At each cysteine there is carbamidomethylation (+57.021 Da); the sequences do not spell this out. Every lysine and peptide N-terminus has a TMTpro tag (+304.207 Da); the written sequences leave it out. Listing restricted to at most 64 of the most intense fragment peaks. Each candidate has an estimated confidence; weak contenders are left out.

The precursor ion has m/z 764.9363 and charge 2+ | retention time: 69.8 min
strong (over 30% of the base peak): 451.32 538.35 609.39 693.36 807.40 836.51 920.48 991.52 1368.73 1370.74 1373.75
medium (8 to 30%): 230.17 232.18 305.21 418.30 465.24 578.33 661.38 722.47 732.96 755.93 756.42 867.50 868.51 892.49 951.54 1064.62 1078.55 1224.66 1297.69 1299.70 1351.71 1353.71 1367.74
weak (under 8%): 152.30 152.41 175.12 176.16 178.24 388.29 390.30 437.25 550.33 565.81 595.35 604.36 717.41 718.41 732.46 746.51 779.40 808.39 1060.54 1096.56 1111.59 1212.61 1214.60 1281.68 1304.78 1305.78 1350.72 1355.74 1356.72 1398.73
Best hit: CLDNLASK, probability 99%
Theoretical neutral mass: 1527.8576 Da
Error: +0.3 ppm
Bond coverage: 7 of 7
Source protein: Ras GTPase-activating-like protein IQGAP1 (IQGAP1, P46940)
Position in protein: 1534-1541
Observed mass: 1527.858 Da
Peak labels: {"305.21": "cleaved tag", "437.25": "a1", "451.32": "y1", "465.24": "b1", "538.35": "y2", "550.33": "a2", "578.33": "b2", "609.39": "y3", "693.36": "b3", "722.47": "y4", "755.93": "precursor-H2O^2+", "756.42": "precursor-NH3^2+", "779.40": "a4", "807.40": "b4", "836.51": "y5", "892.49": "a5", "920.48": "b5", "951.54": "y6", "991.52": "b6", "1060.54": "b7-H2O", "1064.62": "y7", "1078.55": "b7"}

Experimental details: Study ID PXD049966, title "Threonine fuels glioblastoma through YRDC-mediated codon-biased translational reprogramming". Species: Homo sapiens. Recorded for this sample: strain: GSC456; material: glioblastoma stem cells; health: glioblastoma; fraction: 04. Enzymatic digestion was performed using trypsin. The spectra come from Orbitrap Fusion Lumos, and fragmentation was by HCD.